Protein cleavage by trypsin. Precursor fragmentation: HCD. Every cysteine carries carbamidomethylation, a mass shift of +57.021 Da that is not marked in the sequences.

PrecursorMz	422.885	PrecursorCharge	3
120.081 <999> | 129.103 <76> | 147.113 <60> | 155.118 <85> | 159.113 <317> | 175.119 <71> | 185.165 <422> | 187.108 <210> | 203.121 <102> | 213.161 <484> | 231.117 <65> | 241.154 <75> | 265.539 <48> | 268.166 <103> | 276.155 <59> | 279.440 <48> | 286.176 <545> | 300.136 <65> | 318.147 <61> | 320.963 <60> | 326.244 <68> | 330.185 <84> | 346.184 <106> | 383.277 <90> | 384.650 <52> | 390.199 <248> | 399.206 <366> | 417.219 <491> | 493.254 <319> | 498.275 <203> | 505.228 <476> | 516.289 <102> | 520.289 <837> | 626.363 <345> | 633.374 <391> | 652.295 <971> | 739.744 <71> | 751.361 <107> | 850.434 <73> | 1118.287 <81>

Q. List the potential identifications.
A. SVVMVVFDNEK (prob. 99%)

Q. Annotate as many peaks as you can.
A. 120.081 (Imm-F) | 652.295 (y5+) | 286.176 (b3+) | 417.219 (b4+) | 505.228 (y4+) | 399.206 (b4-H2O+) | 159.113 (a2+) | 390.199 (y3+) | 187.108 (b2+) | 498.275 (b5-H2O+) | 751.361 (y6+) | 268.166 (b3-H2O+) | 203.121 (internal-VM-CO) | 516.289 (b5+) | 330.185 (internal-VVM) | 129.103 (y1-H2O+) | 850.434 (y7+) | 231.117 (internal-VM) | 147.113 (y1+) | 276.155 (y2+)

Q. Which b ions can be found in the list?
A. b2, b3, b4 and b5.

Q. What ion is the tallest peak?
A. Ion Imm-F is the peak at m/z 120.081: the immonium ion of phenylalanine.